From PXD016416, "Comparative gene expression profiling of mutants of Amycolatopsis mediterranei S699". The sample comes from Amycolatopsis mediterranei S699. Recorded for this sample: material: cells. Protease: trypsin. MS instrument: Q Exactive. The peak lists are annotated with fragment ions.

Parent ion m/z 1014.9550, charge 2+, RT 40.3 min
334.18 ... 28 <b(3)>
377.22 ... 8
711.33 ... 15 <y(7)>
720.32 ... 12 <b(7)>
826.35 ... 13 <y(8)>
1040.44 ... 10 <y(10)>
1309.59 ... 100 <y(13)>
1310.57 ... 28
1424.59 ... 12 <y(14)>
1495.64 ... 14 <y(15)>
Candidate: LGYAEADPTADVDGYDAASK (confidence 90%)
Modified residues: none; Elemental formula: C87H129N21O35; Monoisotopic mass: 2027.8960 Da; Precursor error: -0.3 ppm; Share of listed intensity explained: 85%; Cleavages seen: 7 of 19; Organism: Amycolatopsis mediterranei; Precursor neutral mass: 2027.895 Da